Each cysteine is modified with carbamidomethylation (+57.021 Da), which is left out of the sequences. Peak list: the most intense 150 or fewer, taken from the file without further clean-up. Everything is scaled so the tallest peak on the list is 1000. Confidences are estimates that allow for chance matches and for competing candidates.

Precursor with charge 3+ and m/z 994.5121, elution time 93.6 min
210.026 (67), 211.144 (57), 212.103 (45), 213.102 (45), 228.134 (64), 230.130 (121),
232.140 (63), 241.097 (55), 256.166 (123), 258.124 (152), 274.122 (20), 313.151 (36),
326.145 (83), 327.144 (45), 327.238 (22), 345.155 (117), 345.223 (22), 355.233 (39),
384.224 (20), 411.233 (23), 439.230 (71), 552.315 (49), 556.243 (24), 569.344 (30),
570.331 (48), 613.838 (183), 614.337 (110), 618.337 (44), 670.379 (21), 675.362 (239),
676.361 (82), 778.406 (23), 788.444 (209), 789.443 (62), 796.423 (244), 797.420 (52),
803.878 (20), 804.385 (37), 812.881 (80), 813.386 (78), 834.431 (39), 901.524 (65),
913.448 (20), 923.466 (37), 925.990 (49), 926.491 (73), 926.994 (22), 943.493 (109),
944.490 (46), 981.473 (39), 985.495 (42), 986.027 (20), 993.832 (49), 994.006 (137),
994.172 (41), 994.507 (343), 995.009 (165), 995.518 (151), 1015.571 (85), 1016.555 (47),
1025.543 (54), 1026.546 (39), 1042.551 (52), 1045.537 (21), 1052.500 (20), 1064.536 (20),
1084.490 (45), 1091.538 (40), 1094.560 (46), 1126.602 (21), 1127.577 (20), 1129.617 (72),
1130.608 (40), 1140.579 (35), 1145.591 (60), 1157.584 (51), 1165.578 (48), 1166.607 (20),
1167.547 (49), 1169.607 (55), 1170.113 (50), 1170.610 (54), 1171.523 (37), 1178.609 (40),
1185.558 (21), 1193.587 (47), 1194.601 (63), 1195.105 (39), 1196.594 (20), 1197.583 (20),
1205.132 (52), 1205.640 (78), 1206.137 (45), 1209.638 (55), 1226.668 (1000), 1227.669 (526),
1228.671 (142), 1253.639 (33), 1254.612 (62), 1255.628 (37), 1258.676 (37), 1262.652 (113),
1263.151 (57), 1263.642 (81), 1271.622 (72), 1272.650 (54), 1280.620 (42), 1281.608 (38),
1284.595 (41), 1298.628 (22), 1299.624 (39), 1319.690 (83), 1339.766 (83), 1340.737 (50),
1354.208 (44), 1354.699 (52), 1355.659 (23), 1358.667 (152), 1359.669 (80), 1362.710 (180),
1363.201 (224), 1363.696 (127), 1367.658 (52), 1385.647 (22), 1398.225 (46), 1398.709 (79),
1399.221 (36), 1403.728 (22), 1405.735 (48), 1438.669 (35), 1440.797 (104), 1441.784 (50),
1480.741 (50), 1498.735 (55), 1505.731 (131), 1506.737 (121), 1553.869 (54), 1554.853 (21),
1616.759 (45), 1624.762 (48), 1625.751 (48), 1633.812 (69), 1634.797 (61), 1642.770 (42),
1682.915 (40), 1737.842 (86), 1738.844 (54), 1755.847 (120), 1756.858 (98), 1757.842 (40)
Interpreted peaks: 1226.67 -> y11, 1227.67 -> y11 M+1, 994.51 -> p^3+, 675.36 -> y6, 1363.20 -> y25^2+ M+1, 788.44 -> y7, 613.84 -> y11^2+, 1362.71 -> y25^2+, 258.12 -> b2, 1228.67 -> y11 M+2, 1363.70 -> y25^2+ M+2, 230.13 -> a2, 1755.85 -> b16, 345.16 -> b3, 1262.65 -> y23^2+, 614.34 -> y11^2+ M+1, 1440.80 -> y13, 1756.86 -> b16 M+1, 1737.84 -> b16-18, 1015.57 -> y9, 1339.77 -> y12, 326.15 -> PNN internal, 676.36 -> y6 M+1, 1263.64 -> y23^2+ M+2, 812.88 -> b15-18^2+, 813.39 -> b15-18^2+ M+1, 1205.64 -> y22^2+ M+1, 1129.62 -> y10, 439.23 -> IPNN internal, 901.52 -> y8, 228.13 -> NL internal, 232.14 -> y2, 789.44 -> y7 M+1, 1263.15 -> y23^2+ M+1, 211.14 -> IP internal, 1169.61 -> y21^2+, 1209.64 -> y11-17, 1170.61 -> y21^2+ M+2, 1553.87 -> y14, 1738.84 -> b16-18 M+1, 1354.70 -> y25-17^2+ M+1, 1205.13 -> y22^2+, 1170.11 -> y21^2+ M+1, 552.32 -> PNNLI internal, 1624.76 -> b15-18, 1398.23 -> y26^2+, 1206.14 -> y22^2+ M+2, 212.10 -> PN internal, 327.14 -> b3-18, 1354.21 -> y25-17^2+, 618.34 -> y5, 1642.77 -> b15, 1682.92 -> y15, 1253.64 -> y23-18^2+, 345.22 -> y3, 670.38 -> y12^2+, 274.12 -> CI internal
Sequences that fit:
1. WASLDASTQTTHELTIPNNLIGCIIGR 0.99
Molecular formula: C129H209N37O42S | Monoisotopic mass: 2980.5077 Da | Explained intensity: 57% | Bonds covered: 19 of 26 | Protein match: Poly(rC)-binding protein 1 (PCBP1, Q15365) | Location: 271-297 | Neutral mass: 2980.514 Da | Order not shown by the fragments: S7-H12, C23-I24, G26-R27

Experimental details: The sample under study is from Homo sapiens. Experimental condition: material: lung tissue; clinical group: lung adenocarcinoma tumor; method: nanoLC-MS/MS, Q Exactive Plus, data-dependent, label-free. Note that fragmentation was by HCD.